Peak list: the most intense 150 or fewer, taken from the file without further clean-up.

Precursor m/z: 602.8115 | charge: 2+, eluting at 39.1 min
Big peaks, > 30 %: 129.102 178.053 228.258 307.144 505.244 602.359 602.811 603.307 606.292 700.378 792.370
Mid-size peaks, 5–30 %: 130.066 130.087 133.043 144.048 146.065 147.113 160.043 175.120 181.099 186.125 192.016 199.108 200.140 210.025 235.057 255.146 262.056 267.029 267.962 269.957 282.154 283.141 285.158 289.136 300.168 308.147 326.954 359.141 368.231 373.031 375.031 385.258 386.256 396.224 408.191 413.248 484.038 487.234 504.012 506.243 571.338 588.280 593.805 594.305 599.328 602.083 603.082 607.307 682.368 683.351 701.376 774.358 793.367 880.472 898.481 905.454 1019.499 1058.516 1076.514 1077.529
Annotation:
y1 +K	147.113
y2 +C[Carbamidomethyl]	307.144
y3 +T	408.191
y4 +P	505.244
y5 +T	606.292
y6 +W	792.370
y7 +I	905.454
y8 +N	1019.499
y9 +G	1076.514
b2 +KG	186.125
b3 +N	300.168
b4 +I	413.248
b5 +W	599.328
b6 +T	700.378
b8 +PT	898.481
b9 +C[Carbamidomethyl]	1058.516
y1-H2O	129.102
y1-NH3	130.087
y4-H2O	487.234
y5-H2O	588.280
y6-H2O	774.358
b3-H2O	282.154
b3-NH3	283.141
b4-NH3	396.224
b6-H2O	682.368
b6-NH3	683.351
b8-H2O	880.472
a4	385.258
a5	571.338
precursor-H2O++	593.805
precursor++	602.811
int. TP-H2O	181.099
int. TP	199.108
int. GNI	285.158
int. PTC[Carbamidomethyl]	359.141
imm C(cam)	133.043
y2 isotope	308.147
y4 isotope	506.243
precursor-H2O++ isotope	594.305
precursor++ isotope	603.307
b6 isotope	701.376
y6 isotope	793.367
Top candidate: KGNIWTPTC[Carbamidomethyl]K
Confidence: 0.99
Modifications: carbamidomethylation on C9
Monoisotopic mass: 1203.6070 Da
Precursor mass error: +1.2 ppm
Share of listed intensity explained: 65%
Observed mass: 1203.608 Da

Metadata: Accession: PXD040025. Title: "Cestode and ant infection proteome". Origin (species): Temnothorax nylanderi. Digestion of the proteins employed trypsin. The measurements used Q Exactive HF as the mass spectrometer and HCD for fragmentation.